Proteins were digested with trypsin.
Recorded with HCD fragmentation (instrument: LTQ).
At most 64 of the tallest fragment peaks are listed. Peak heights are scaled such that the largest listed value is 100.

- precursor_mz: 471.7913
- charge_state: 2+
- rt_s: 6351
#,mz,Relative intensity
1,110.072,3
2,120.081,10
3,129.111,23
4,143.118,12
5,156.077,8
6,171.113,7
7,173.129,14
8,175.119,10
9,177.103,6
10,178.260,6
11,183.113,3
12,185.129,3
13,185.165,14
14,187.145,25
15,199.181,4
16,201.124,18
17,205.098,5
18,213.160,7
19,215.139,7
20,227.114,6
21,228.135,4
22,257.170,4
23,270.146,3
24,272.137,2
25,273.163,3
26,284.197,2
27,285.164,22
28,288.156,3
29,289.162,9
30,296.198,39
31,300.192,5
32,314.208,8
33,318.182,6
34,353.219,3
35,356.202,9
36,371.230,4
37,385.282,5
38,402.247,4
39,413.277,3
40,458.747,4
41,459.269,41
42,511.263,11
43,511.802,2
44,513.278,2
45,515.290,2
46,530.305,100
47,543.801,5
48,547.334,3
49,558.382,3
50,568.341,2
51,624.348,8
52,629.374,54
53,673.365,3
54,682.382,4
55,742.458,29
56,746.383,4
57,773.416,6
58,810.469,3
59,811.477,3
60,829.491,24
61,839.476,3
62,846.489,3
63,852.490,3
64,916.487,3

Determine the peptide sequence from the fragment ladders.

The uncharged mass of the precursor at m/z 471.7913 (2+) is 941.568 Da.

Here is the y series, read from the C-terminus and starting from water plus a proton (19.018):
y1 175.119: +156.101 = R
y ion 289.162: +114.043 = maybe N, or G + G
y ion 402.247: +113.085 = L/I
y ion 459.269: +57.022 = G
y ion 530.305: +71.036 = A
y ion 629.374: +99.069 = V
y ion 742.458: +113.084 = L/I
y ion 829.491: +87.033 = S
Subtract the last y ion from the whole peptide (MH+): 113.08 = L/I

Here is the b series, read from the N-terminus and starting from a proton (1.007):
b2 201.124: +200.117 = a gap, perhaps L/I + S, or T + V
b3 314.208: +113.084 = L/I
b4 413.277: +99.069 = V

Reading, N- to C-terminus: LSLVAGL<114.043>R (unresolved stretches are given as masses). L is written for L/I.

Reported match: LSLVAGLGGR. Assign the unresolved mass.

The gap of 114.043 is GG, calculated 114.043.
The whole peptide comes to 941.566 Da, against 941.568 measured.

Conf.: high
Labelled peaks: y6 at 530.31, y7 at 629.37, y5 at 459.27, b3-H2O at 296.20, y8 at 742.46, y9 at 829.49, b2 at 201.12, int. LV-CO at 185.17, a2 at 173.13, int. VA-CO at 143.12, y1 at 175.12, y3 at 289.16, b3 at 314.21, int. LV at 213.16, int. VA at 171.11, int. SLV at 300.19, a4 at 385.28, y4 at 402.25, int. VAG at 228.14, int. SLVA at 371.23, b2-H2O at 183.11, y9-H2O at 811.48, b4 at 413.28, y3-NH3 at 272.14, y6-NH3 at 513.28, int. LVA at 284.20